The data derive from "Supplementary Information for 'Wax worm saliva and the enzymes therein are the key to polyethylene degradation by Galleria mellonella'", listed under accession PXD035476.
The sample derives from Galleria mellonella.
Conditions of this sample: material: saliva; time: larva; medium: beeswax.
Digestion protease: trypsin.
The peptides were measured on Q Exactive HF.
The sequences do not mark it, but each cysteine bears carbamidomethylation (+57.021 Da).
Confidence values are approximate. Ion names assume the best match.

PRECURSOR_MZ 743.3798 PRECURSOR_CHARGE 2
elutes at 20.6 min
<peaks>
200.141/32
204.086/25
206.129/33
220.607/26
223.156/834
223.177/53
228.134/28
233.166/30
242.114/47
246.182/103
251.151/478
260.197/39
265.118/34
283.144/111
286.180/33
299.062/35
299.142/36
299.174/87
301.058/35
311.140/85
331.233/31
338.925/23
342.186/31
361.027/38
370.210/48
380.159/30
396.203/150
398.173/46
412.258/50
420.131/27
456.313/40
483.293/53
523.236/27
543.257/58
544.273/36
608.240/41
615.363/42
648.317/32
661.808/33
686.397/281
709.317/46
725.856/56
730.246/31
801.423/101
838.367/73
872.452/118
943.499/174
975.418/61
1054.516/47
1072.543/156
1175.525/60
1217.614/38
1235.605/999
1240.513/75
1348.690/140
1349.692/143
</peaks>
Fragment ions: 223.156 a(2) | 251.151 b(2) | 370.210 QQL internal | 396.203 b(3)-H2O | 543.257 b(4) | 615.363 y(5) | 686.397 y(6) | 801.423 y(7) | 872.452 y(8) | 943.499 y(9) | 1072.543 y(10) | 1235.605 y(11) | 1348.690 y(12) | 1349.692 y(12) iso1
Putative peptide: HIYEAADAAQQLR
Posterior probability: 99%
PTMs: none
Error: +5.3 ppm
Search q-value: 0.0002
Measured neutral mass: 1484.745 Da
Order taken from the database: A9-R13